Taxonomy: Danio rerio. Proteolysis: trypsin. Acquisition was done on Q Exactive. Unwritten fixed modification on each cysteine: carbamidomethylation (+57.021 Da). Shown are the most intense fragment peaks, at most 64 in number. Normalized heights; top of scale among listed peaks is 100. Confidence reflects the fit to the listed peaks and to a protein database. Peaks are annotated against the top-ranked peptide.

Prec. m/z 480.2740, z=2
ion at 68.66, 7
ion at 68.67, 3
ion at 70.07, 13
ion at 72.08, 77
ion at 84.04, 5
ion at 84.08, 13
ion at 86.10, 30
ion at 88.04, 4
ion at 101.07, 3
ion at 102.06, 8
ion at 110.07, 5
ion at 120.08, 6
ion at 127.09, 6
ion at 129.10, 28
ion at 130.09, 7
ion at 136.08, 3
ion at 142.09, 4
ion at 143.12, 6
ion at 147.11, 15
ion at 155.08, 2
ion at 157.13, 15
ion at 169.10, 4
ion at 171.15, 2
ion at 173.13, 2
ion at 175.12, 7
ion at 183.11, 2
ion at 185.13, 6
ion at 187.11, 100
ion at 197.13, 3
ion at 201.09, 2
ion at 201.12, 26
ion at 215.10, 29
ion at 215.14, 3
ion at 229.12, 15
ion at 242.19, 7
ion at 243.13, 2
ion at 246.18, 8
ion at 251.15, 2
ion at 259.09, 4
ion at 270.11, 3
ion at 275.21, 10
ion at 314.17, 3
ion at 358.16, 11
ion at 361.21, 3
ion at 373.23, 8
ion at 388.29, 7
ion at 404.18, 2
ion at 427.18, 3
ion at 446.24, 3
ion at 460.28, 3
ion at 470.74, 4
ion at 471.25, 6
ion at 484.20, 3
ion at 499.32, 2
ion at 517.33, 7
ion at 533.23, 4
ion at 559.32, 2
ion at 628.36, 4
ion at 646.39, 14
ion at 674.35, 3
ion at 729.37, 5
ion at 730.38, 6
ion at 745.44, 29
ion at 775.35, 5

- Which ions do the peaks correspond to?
  * 72.08 = imm(V)
* 84.04 = imm(E-H2O)
* 84.08 = imm(K-NH3)
* 86.10 = imm(L/I)
* 88.04 = a1
* 102.06 = imm(E)
* 129.10 = y1-H2O
* 130.09 = y1-NH3
* 147.11 = y1
* 187.11 = a2
* 201.12 = VE-CO internal
* 215.10 = b2
* 215.14 = EL-CO internal
* 229.12 = VE internal
* 242.19 = LK internal
* 243.13 = EL internal
* 259.09 = EE internal
* 275.21 = y2
* 314.17 = b3
* 358.16 = VEE internal
* 373.23 = y6 2+
* 388.29 = y3
* 471.25 = VEEL internal
* 499.32 = y4-H2O
* 517.33 = y4
* 628.36 = y5-H2O
* 745.44 = y6

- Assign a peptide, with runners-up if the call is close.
  DVVEELKK - secure, 99%

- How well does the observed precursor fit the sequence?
  The theoretical value, m/z 480.2740, yields a relative error of -0.1 ppm.

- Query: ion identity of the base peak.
  m/z 187.11 = a2; the first 2 residues (DV), charge 1+, minus CO.